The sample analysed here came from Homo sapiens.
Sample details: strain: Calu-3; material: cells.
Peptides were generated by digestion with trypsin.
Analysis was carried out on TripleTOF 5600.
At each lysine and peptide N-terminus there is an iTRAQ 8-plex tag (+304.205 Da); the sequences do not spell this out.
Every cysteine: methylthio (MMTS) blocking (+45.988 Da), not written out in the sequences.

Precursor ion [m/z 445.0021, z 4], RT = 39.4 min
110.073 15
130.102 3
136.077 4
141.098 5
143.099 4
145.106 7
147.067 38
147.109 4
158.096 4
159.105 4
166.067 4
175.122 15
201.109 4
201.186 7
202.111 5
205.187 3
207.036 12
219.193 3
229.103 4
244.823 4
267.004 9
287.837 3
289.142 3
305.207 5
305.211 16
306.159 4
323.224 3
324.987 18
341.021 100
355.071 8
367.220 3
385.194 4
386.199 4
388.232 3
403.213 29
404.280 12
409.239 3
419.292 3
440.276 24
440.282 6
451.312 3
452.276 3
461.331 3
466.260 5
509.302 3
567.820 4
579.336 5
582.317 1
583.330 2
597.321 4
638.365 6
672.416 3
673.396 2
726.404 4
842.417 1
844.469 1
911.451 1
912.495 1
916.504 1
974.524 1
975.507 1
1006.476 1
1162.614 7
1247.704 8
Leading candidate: RRDEMLGLVPMR
Certainty: 99%
Chemical formula: C68[13C]7H133N24[15N]O20S2; Bond coverage: 7 of 11; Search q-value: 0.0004; From protein: DNA repair protein RAD50 (RAD50, Q92878); Position in protein: 725-736; Species: Homo sapiens; Precursor neutral mass: 1775.979 Da
Assigned peaks:
ion	m/z
y1+	175.122
y2+	306.159
y3+	403.213
y3++	202.111
y8+	916.504
b3+++	244.823
b4+++	287.837
b7+	1162.614
b8++	638.365
y1-NH3+	158.096
b4-NH3+	844.469
b5-H2O+	974.524
b5-NH3+	975.507